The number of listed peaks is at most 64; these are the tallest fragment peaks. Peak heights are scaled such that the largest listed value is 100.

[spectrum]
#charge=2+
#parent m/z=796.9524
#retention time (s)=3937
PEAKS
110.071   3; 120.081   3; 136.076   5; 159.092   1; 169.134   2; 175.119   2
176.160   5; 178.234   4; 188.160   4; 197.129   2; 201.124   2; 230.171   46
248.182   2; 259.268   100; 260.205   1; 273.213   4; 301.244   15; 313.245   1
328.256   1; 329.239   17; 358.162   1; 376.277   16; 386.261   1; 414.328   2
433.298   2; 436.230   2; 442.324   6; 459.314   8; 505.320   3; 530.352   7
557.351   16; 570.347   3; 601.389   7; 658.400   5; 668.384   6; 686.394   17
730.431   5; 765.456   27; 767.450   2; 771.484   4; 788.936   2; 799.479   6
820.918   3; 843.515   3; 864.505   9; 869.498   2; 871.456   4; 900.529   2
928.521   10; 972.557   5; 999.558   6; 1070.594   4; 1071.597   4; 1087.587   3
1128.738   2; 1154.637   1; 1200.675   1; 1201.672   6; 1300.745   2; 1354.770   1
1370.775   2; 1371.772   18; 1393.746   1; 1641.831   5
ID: [TMT6plex]-VIDEIEAAM[Oxidation]K[TMT6plex]
Conf.: 0.99
Runners-up: none in contention
Modified residues: a TMT 6/10/11-plex tag on the N-terminus, oxidation on M9 and a TMT 6/10/11-plex tag on K10
Calculated mass: 1591.8897 Da
Cleavages seen: 9 of 9
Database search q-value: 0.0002
Protein: Translation initiation factor IF-2 (infB, P17889)
Location: 602-611
Taxon: Bacillus subtilis
Neutral mass: 1591.890 Da
Order not shown by the fragments: none
Marked peaks: 376.277 (y1) | 329.239 (b1) | 442.324 (b2) | 557.351 (b3) | 686.394 (b4) | 799.479 (b5) | 928.521 (b6) | 999.558 (b7) | 1070.594 (b8) | 459.314 (y2-64) | 530.352 (y3-64) | 601.389 (y4-64) | 730.431 (y5-64) | 843.515 (y6-64) | 972.557 (y7-64) | 1087.587 (y8-64) | 1200.675 (y9-64) | 668.384 (b4-18) | 301.244 (a1) | 414.328 (a2) | 658.400 (a4) | 771.484 (a5) | 900.529 (a6) | 358.162 (int IDE) | 230.171 (cleaved tag) | 1071.597 (b8 iso1)

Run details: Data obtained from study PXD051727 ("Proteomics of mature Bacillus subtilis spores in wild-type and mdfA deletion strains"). Material from Bacillus subtilis PY79 was analysed. Recorded for this sample: strain: PY79; material: mature spores; extract: high pH reversed-phase peptide fraction; fraction: 2. Peptides were produced with trypsin as the protease. Instrument = Orbitrap Fusion.